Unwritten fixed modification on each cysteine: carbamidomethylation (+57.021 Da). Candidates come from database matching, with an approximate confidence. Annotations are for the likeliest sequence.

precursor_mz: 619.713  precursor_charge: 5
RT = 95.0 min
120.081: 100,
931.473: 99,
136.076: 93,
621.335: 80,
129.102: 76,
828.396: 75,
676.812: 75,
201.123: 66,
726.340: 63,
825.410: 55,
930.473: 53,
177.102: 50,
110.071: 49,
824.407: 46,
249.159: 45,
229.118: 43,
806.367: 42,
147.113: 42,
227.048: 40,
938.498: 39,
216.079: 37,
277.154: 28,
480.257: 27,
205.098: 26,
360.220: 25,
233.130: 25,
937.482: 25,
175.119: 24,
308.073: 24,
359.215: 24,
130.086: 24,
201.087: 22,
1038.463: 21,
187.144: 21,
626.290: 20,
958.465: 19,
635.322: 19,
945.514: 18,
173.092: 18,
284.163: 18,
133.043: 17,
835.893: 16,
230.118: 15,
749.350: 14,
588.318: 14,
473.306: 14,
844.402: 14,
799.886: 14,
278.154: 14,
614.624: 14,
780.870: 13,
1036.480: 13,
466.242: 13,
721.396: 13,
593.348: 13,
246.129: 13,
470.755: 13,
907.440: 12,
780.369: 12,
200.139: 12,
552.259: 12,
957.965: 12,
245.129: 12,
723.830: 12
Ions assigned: 147.113 -> y1 +K, 635.322 -> y5, 907.440 -> y8 +GSQ, 1036.480 -> y9 +E, 723.830 -> y12 2+ +CHI, 780.369 -> y13 2+ +I, 844.402 -> y14 2+ +Q, 957.965 -> y16 2+ +NI, 277.154 -> b2 +IY, 129.102 -> y1-H2O, 130.086 -> y1-NH3, 480.257 -> y4-H2O, 835.893 -> y14-NH3 2+, 249.159 -> a2, 110.071 -> imm. H, 133.043 -> imm. C(cam), 136.076 -> imm. Y, 780.870 -> y13 2+ isotope, 958.465 -> y16 2+ isotope
Peptide matches:
#1 IYISTLPYTQNIQICHIEGSQHHVDK - 90%
Monoisotopic mass: 3093.5342 Da
Cleavages seen: 9 of 25
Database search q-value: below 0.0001
Protein match: A-kinase anchor protein 1, mitochondrial (Akap1, O08715)

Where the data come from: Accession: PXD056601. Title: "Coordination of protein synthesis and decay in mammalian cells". The biological source of the sample is Mus musculus. Proteins were cut into peptides with trypsin. Fragmentation: HCD; instrument: Orbitrap Exploris 480.